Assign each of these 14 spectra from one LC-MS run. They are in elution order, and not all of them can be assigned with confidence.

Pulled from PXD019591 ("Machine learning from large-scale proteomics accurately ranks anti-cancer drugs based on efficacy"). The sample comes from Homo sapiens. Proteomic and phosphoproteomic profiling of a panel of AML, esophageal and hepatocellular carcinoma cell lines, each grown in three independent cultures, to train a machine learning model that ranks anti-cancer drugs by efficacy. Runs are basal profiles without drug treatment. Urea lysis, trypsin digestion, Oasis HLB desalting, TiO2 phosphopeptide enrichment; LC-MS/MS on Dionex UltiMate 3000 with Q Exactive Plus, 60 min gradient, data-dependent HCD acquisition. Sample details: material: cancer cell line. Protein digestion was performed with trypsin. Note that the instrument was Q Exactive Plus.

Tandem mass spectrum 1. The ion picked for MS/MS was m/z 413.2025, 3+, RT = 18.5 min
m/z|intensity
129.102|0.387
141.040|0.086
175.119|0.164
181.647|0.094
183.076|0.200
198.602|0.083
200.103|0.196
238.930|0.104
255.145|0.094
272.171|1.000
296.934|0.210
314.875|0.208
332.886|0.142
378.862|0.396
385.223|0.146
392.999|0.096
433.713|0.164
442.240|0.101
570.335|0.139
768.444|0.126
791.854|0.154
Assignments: 272.171 [y2], 183.076 [b2-NH3], 200.103 [b2], 433.713 [y7^2], 175.119 [y1], 570.335 [y5-H3PO4], 768.444 [y7-H3PO4], 442.240 [y4-H3PO4], 255.145 [y2-NH3]
Candidates, best first: {"AQTAPTKTS[Phospho]PR": 0.85, "AQTAPTKT[Phospho]SPR": 0.10}
Same sequence; the site is what is uncertain.
Calculated mass: 1236.5864 Da
Protein's organism: Homo sapiens
Observed mass: 1236.586 Da
Stretches of unproven order: A1-Q2, T3-A4, P5-S9

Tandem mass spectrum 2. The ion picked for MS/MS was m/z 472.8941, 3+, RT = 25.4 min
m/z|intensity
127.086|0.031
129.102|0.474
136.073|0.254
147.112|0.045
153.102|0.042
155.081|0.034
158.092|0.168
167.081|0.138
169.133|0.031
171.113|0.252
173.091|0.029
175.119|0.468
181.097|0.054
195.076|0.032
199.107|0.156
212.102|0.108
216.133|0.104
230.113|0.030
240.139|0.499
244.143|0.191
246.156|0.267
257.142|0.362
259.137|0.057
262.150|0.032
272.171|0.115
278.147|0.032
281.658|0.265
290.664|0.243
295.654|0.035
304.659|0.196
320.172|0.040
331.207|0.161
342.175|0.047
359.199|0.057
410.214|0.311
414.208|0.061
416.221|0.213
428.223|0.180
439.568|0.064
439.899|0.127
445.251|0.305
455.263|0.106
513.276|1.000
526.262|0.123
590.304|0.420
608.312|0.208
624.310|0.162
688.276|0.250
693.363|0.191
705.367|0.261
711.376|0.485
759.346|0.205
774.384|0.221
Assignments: 513.276 [y5], 711.376 [y7], 175.119 [y1], 257.142 [y5^2], 410.214 [b4-H2O], 705.367 [b7-H3PO4], 171.113 [internal PT-CO], 688.276 [b6-H2O], 416.221 [y4], 608.312 [b6-H3PO4], 304.659 [b6-H3PO4^2], 693.363 [y7-H2O], 428.223 [b4], 158.092 [y1-NH3], 199.107 [internal PT], 359.199 [y3], 181.097 [internal PT-H2O], 342.175 [y3-NH3], 155.081 [internal PG], 262.150 [y2], 127.086 [internal PG-CO]
Candidates, best first: {"RSPSPT[Phospho]PTPGPSR": 0.75, "RSPS[Phospho]PTPTPGPSR": 0.20}
Same sequence; the site is what is uncertain.
Protein's organism: Homo sapiens
Observed mass: 1415.660 Da

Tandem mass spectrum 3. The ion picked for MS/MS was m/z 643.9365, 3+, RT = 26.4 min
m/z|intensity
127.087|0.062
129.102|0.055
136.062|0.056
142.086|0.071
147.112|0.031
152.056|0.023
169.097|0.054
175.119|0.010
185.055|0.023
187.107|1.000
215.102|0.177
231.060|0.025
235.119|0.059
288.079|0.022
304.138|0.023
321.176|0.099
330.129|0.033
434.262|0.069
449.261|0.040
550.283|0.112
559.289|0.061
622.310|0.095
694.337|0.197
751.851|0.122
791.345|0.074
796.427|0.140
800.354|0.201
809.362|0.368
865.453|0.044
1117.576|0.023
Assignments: 187.107 [a2], 809.362 [y16-H3PO4^2], 694.337 [y14-H3PO4^2], 215.102 [b2], 796.427 [y7], 751.851 [y15-H3PO4^2], 550.283 [y10-H2O^2], 321.176 [y3], 622.310 [y12-H3PO4^2], 434.262 [y4], 559.289 [y10^2], 235.119 [internal PH], 129.102 [y1-H2O], 865.453 [y8-H2O], 330.129 [b3], 147.112 [y1], 231.060 [internal DD], 1117.576 [y10], 288.079 [internal DDG]
Candidates, best first: {"DVDDGSGS[Phospho]PHSPHQLSSK": 0.75, "DVDDGSGSPHS[Phospho]PHQLSSK": 0.15}
Same sequence; the site is what is uncertain.
Protein's organism: Homo sapiens
Observed mass: 1928.788 Da

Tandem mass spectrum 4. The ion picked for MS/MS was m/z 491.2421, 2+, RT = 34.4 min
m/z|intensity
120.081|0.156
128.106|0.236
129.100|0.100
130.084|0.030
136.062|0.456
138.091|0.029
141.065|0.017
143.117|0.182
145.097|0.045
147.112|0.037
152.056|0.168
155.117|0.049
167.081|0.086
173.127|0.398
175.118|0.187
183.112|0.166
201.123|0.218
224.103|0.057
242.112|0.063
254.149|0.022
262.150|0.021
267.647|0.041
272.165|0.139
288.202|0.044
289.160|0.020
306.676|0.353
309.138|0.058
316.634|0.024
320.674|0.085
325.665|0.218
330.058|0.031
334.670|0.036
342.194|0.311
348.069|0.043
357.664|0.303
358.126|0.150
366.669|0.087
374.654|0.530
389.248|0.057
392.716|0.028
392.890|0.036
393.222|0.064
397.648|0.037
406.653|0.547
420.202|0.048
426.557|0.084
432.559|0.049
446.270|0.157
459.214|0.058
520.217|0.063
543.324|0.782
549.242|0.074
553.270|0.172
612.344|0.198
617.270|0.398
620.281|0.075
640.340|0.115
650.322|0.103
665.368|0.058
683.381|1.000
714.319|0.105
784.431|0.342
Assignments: 683.381 [y7-H3PO4], 543.324 [y5], 173.127 [a2], 306.676 [y6-H3PO4^2], 784.431 [y8-H3PO4], 342.194 [y7-H3PO4^2], 201.123 [b2], 612.344 [y6-H3PO4], 175.118 [y1], 183.112 [b2-H2O], 446.270 [y4], 389.248 [y3], 288.202 [y2], 392.716 [y8-H3PO4^2], 254.149 [b3-H2O]
Candidates, best first: {"VTAS[Phospho]PGTLR": 0.99}
Calculated mass: 980.4692 Da
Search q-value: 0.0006
Protein's organism: Homo sapiens
Observed mass: 980.470 Da
Stretches of unproven order: V1-T2, A3-S4

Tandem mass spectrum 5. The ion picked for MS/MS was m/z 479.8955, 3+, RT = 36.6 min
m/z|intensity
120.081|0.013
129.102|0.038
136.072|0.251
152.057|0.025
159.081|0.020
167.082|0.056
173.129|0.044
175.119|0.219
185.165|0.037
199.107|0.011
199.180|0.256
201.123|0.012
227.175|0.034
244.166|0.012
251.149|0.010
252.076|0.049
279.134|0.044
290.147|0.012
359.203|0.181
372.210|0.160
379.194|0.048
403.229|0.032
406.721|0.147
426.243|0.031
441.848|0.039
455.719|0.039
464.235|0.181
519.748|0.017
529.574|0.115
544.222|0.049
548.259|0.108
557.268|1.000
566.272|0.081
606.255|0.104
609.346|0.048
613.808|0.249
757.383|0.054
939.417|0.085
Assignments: 557.268 [y10-H3PO4^2], 199.180 [a2], 613.808 [y11-H3PO4^2], 175.119 [y1], 464.235 [y8-H3PO4^2], 372.210 [y6^2], 406.721 [y7-H3PO4^2], 606.255 [y10^2], 227.175 [b2], 403.229 [y3], 290.147 [y2]
Candidates, best first: {"IIGEDS[Phospho]PSRLDR": 0.98}
Calculated mass: 1436.6661 Da
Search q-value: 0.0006
Protein's organism: Homo sapiens
Observed mass: 1436.665 Da
Stretches of unproven order: G3-S6, P7-R9

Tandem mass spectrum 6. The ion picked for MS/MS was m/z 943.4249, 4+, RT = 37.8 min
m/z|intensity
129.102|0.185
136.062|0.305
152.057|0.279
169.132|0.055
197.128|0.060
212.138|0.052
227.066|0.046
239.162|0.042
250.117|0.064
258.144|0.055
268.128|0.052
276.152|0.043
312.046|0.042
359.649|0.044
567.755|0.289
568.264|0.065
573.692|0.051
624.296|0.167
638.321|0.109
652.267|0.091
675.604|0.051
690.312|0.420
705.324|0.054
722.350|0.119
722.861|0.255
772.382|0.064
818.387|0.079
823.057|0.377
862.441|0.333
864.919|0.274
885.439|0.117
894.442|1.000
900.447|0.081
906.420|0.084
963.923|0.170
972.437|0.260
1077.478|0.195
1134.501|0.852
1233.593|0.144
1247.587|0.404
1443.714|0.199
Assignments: 1134.501 [y11], 690.312 [y6], 1247.587 [y12], 823.057 [y26^3], 567.755 [y11^2], 864.919 [y17^2], 1443.714 [y14], 1077.478 [y10], 129.102 [y1-H2O], 624.296 [y12^2], 722.350 [y14^2], 638.321 [b5], 900.447 [y18^2], 197.128 [internal PV], 258.144 [y2-H2O], 169.132 [internal PV-CO], 212.138 [b2-H2O], 276.152 [y2]
Candidates, best first: {"KTS[Phospho]IKSHMSGS[Phospho]PGPGGSNTAPSTPVIGGSDKPGMEEK": 0.15, "KTSIKS[Phospho]HMSGS[Phospho]PGPGGSNTAPSTPVIGGSDKPGMEEK": 0.10, "KTSIKSHMSGS[Phospho]PGPGGS[Phospho]NTAPSTPVIGGSDKPGMEEK": 0.10, "KTSIKSHMS[Phospho]GS[Phospho]PGPGGSNTAPSTPVIGGSDKPGMEEK": 0.10}
Same sequence; the site is what is uncertain.
Observed mass: 3769.670 Da

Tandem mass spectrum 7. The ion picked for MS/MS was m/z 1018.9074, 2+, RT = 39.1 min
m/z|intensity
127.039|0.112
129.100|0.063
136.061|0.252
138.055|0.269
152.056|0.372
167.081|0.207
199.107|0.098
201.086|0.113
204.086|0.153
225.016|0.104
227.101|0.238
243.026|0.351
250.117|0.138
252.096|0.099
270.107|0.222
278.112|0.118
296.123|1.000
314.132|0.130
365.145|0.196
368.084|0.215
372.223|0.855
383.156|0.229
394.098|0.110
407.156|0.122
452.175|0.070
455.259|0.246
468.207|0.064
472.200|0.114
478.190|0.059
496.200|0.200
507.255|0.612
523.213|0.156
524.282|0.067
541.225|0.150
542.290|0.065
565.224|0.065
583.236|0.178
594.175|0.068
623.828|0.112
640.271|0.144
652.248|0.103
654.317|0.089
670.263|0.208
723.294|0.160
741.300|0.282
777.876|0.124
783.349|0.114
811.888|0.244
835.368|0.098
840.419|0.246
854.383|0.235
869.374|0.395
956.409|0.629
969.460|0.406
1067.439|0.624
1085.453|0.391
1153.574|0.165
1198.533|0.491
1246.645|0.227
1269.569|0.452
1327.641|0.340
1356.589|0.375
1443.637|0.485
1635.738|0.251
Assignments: 296.123 [internal PES-H2O], 372.223 [y3], 956.409 [y8], 1067.439 [y9-H2O], 1198.533 [y10], 1443.637 [y13], 1269.569 [y11], 869.374 [y7], 1085.453 [y9], 1356.589 [y12], 741.300 [b8-H3PO4], 455.259 [y4-H3PO4], 227.101 [internal PE], 854.383 [b9-H3PO4], 270.107 [b3-H3PO4], 368.084 [b3], 670.263 [b7-H3PO4], 496.200 [b5-H3PO4], 583.236 [b6-H3PO4], 640.271 [y5], 314.132 [internal PES], 472.200 [internal PESSA], 201.086 [b2], 394.098 [internal ES[Phospho]P], 835.368 [y15^2], 199.107 [internal PE-CO], 594.175 [b5], 542.290 [y5-H3PO4]
Candidates, best first: {"AES[Phospho]PESSAIESTQST[Phospho]PQK": 0.90, "AES[Phospho]PESSAIESTQS[Phospho]TPQK": 0.10}
Same sequence; the site is what is uncertain.
Calculated mass: 2035.8024 Da
Protein's organism: Homo sapiens
Observed mass: 2035.800 Da
Stretches of unproven order: A1-E2, P4-E5, T12-Q13, S14-T15, P16-K18

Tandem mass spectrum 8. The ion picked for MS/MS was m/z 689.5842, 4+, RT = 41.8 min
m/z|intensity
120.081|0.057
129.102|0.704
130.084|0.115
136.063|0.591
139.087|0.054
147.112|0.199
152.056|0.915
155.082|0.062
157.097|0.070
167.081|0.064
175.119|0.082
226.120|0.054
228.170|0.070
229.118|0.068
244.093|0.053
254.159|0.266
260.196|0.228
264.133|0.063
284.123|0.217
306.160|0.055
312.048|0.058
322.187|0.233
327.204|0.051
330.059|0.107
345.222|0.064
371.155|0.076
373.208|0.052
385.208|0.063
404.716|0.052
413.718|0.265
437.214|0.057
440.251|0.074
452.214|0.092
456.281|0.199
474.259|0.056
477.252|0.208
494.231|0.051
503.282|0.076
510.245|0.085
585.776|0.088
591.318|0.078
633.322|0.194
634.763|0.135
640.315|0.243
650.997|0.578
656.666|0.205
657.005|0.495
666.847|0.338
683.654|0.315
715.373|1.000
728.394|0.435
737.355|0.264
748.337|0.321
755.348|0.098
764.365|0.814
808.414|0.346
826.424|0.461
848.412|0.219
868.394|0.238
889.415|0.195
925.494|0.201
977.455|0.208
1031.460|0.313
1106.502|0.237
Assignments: 715.373 [y13-H3PO4^2], 764.365 [y13^2], 129.102 [y1-H2O], 826.424 [b8], 728.394 [y6], 808.414 [b8-H2O], 666.847 [y12-H3PO4^2], 413.718 [b8^2], 260.196 [y2], 284.123 [internal PAD], 925.494 [b9], 456.281 [b4], 147.112 [y1], 755.348 [y13-H2O^2], 371.155 [internal PADS], 503.282 [y4], 228.170 [b2], 404.716 [b8-H2O^2]
Candidates, best first: {"VKVEPADSVESSPPSITHS[Phospho]PQNELK": 0.55, "VKVEPADSVESSPPS[Phospho]ITHSPQNELK": 0.15, "VKVEPADSVESSPPSIT[Phospho]HSPQNELK": 0.15}
Same sequence; the site is what is uncertain.
Protein's organism: Homo sapiens
Observed mass: 2754.308 Da

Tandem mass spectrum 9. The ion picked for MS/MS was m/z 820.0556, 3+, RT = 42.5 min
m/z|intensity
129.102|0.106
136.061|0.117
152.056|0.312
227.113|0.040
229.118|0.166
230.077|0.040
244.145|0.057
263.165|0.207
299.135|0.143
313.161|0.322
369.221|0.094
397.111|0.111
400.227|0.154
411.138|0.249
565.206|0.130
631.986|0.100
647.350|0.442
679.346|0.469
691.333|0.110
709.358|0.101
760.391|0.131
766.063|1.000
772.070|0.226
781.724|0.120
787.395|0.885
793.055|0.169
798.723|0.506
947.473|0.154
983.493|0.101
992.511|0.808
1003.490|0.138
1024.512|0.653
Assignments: 787.395 [p-H3PO4^3], 992.511 [y19-CH4SO^2], 1024.512 [y19^2], 798.723 [p-CH4SO^3], 679.346 [y12^2], 647.350 [y12-CH4SO^2], 313.161 [b3-H3PO4], 411.138 [b3], 263.165 [y4^2], 947.473 [y17^2], 1003.490 [b10-H3PO4], 565.206 [b5], 983.493 [y8-H2O], 369.221 [y3], 227.113 [b2-NH3]
Candidates, best first: {"SRS[Phospho]PGPPQVDGTPTM[Oxidation]SLERPPR": 0.90}
Calculated mass: 2457.1472 Da
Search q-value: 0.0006
Protein's organism: Homo sapiens
Observed mass: 2457.145 Da
Stretches of unproven order: S1-S3, P4-G5, P6-D10, G11-E18, P20-R22

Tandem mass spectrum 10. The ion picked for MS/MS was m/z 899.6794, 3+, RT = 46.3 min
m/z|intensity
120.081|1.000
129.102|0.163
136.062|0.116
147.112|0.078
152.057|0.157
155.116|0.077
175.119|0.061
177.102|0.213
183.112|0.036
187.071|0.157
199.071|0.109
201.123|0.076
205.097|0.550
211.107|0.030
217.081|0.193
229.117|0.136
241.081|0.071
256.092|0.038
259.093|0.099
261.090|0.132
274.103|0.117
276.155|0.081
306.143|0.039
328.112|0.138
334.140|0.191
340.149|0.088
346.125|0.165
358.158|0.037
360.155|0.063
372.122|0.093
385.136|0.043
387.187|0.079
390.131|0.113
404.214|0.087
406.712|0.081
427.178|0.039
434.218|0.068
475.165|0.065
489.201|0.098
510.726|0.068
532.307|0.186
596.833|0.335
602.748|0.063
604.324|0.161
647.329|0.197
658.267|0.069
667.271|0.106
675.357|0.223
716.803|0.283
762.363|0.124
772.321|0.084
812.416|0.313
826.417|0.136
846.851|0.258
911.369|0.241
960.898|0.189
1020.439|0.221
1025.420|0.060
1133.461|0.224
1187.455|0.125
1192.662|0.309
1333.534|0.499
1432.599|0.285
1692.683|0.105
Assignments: 120.081 [Imm-F], 205.097 [b2], 1333.534 [y11-H3PO4], 1432.599 [y12-H3PO4], 716.803 [y12-H3PO4^2], 846.851 [y14-H3PO4^2], 911.369 [y15-H3PO4^2], 1133.461 [y19-H3PO4^2], 1020.439 [y8], 177.102 [a2], 647.329 [y5], 217.081 [internal ES], 334.140 [b3], 960.898 [y16-H3PO4^2], 532.307 [y4], 346.125 [internal ESE], 129.102 [y1-H2O], 187.071 [internal GE], 328.112 [internal ESE-H2O], 229.117 [internal EV], 261.090 [internal EM], 762.363 [y6], 274.103 [internal GES], 390.131 [internal EME], 199.071 [internal ES-H2O], 667.271 [y11-H3PO4^2], 1692.683 [y14-H3PO4], 259.093 [internal EE], 489.201 [internal EVEM], 372.122 [internal EME-H2O], 340.149 [internal EEV-H2O], 404.214 [y3], 276.155 [y2], 387.187 [y3-NH3], 147.112 [y1], 201.123 [internal EV-CO], 241.081 [internal EE-H2O], 510.726 [y8^2], 475.165 [internal ESEE], 360.155 [internal VEM], 602.748 [y10-H3PO4^2], 1025.420 [y17-H3PO4^2], 306.143 [a3], 256.092 [internal GES-H2O], 358.158 [internal EEV], 211.107 [internal EV-H2O]
Candidates, best first: {"FGESEEVEMEVES[Phospho]DEEDDKQEK": 0.99}
Calculated mass: 2696.0208 Da
Protein's organism: Homo sapiens
Observed mass: 2696.016 Da
Stretches of unproven order: F1-G2, S4-D14

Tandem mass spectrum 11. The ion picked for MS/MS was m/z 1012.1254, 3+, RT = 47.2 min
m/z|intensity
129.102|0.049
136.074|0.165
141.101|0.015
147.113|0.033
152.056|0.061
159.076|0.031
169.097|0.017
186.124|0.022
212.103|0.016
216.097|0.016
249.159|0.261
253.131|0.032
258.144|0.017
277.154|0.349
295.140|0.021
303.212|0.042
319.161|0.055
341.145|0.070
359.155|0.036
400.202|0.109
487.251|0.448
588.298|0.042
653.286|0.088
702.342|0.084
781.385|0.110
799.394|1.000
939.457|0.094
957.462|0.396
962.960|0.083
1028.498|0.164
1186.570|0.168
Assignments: 799.394 [y9], 487.251 [y5], 957.462 [y11], 277.154 [b2], 249.159 [a2], 1186.570 [y14], 136.074 [Imm-Y], 1028.498 [y12], 781.385 [y9-H2O], 400.202 [y9^2], 939.457 [y11-H2O], 702.342 [y8], 341.145 [internal PAGD], 319.161 [y3], 129.102 [y1-H2O], 588.298 [y6], 147.113 [y1], 159.076 [internal SA], 169.097 [internal PA], 216.097 [internal NT], 212.103 [internal PGG], 141.101 [internal PA-CO]
Candidates, best first: {"IYISNTFS[Phospho]PSKAEGDSAGTAGTPGGTPAGDK": 0.50, "IYISNTFSPS[Phospho]KAEGDSAGTAGTPGGTPAGDK": 0.10, "IYIS[Phospho]NTFSPSKAEGDSAGTAGTPGGTPAGDK": 0.10, "IYISNTFSPSKAEGDS[Phospho]AGTAGTPGGTPAGDK": 0.10}
Same sequence; the site is what is uncertain.
Protein's organism: Homo sapiens
Observed mass: 3033.354 Da

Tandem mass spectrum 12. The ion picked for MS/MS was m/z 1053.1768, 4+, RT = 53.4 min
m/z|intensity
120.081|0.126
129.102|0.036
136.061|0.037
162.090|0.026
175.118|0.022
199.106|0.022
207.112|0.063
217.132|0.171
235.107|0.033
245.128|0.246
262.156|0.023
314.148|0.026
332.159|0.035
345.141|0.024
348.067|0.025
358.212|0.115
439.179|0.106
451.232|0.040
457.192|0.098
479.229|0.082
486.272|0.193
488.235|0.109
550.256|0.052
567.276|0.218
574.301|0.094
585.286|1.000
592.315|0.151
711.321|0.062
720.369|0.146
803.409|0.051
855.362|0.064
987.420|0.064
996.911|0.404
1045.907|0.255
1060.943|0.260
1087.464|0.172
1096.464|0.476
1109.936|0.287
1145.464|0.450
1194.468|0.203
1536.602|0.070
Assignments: 585.286 [y5], 1145.464 [y22-H3PO4^2], 1109.936 [y21-H3PO4^2], 1045.907 [y19-H3PO4^2], 245.128 [internal PF], 567.276 [y5-H2O], 486.272 [internal PFLQ], 217.132 [internal PF-CO], 592.315 [b5], 720.369 [b6], 120.081 [Imm-F], 358.212 [internal PFL], 488.235 [y4], 439.179 [internal PPED], 574.301 [b5-H2O], 479.229 [b4], 207.112 [a2], 803.409 [b7-H2O], 451.232 [a4], 129.102 [y1-H2O], 332.159 [b3], 235.107 [b2], 314.148 [b3-H2O], 345.141 [internal TQD]
Candidates, best first: {"FSPFLQTAEDNTQDEVAGAPADHHGPS[Phospho]DEEQGS[Phospho]PPEDK": 0.90}
Calculated mass: 4208.6798 Da
Protein's organism: Homo sapiens
Observed mass: 4208.678 Da
Stretches of unproven order: F1-S2, T7-S33, P35-K38

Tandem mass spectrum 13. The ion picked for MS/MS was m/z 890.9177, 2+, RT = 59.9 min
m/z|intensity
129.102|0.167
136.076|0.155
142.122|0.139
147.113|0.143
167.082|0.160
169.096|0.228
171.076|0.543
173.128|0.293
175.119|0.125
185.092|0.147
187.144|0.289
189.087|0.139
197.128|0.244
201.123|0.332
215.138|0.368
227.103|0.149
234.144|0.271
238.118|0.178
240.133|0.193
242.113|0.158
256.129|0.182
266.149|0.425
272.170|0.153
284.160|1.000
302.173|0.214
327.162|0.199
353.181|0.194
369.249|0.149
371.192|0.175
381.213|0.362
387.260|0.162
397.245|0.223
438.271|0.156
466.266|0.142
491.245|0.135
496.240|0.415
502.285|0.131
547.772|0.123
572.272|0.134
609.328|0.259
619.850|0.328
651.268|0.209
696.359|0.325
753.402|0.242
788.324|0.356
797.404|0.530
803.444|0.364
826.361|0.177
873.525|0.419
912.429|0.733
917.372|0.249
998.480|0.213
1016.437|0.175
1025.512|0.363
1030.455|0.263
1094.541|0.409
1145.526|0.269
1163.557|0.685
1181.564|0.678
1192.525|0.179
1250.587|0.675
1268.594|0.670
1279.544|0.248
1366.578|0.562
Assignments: 284.160 [b3-H2O], 912.429 [y8], 1181.564 [y11-H3PO4], 1268.594 [y12-H3PO4], 1366.578 [y12], 171.076 [internal TS-H2O], 797.404 [y7], 496.240 [y4], 1094.541 [y10-H3PO4], 215.138 [b2], 1025.512 [y9], 381.213 [y3], 201.123 [internal SL], 696.359 [y6], 173.128 [internal SL-CO], 187.144 [a2], 234.144 [y2], 609.328 [y5], 1279.544 [y11], 197.128 [b2-H2O], 397.245 [b4-H2O], 302.173 [b3], 129.102 [y1-H2O], 147.113 [y1], 189.087 [internal TS], 502.285 [b5], 547.772 [y10-H3PO4^2]
Candidates, best first: {"ITSLSSS[Phospho]LDTSLDFSK": 0.95}
Calculated mass: 1779.8179 Da
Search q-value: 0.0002
Protein's organism: Homo sapiens
Observed mass: 1779.821 Da
Stretches of unproven order: I1-T2, S6-S7

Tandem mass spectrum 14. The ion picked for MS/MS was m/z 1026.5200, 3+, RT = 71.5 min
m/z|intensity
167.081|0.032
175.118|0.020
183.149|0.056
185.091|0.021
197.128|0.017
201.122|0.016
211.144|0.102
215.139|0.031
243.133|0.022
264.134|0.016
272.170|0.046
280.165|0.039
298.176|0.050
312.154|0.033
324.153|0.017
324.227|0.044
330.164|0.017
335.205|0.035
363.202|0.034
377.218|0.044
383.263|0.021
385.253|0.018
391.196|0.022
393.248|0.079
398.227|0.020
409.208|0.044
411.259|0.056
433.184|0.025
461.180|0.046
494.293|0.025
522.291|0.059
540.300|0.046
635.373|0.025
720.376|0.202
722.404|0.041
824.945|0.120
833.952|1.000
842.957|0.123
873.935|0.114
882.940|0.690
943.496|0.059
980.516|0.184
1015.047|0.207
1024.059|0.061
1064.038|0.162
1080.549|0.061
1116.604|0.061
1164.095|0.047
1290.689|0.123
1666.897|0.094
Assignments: 833.952 [y15-H3PO4^2], 882.940 [y15^2], 1064.038 [y19-H3PO4^2], 1290.689 [y11], 873.935 [y15-H2O^2], 211.144 [internal PL], 1666.897 [y15-H3PO4], 1080.549 [y9], 943.496 [y8], 522.291 [b5-H2O], 411.259 [internal LSPL], 183.149 [internal PL-CO], 298.176 [internal LSP], 1164.095 [y21-H3PO4^2], 461.180 [internal PS[Phospho]PV], 272.170 [y2], 540.300 [b5], 409.208 [b4-H2O], 324.227 [internal PLI], 722.404 [b7-H2O], 280.165 [internal LSP-H2O], 363.202 [y6-NH3^2], 312.154 [b3-H2O], 167.081 [internal SP-H2O], 215.139 [a2], 635.373 [b6-H2O], 243.133 [b2], 185.091 [internal SP], 175.118 [y1], 385.253 [y3], 330.164 [b3], 197.128 [internal PV], 201.122 [internal LS]
Candidates, best first: {"ELSPLISLPS[Phospho]PVPPLS[Phospho]PIHSNQQTLPR": 0.80, "ELSPLIS[Phospho]LPSPVPPLS[Phospho]PIHSNQQTLPR": 0.05}
Same sequence; the site is what is uncertain.
Protein's organism: Homo sapiens
Observed mass: 3076.538 Da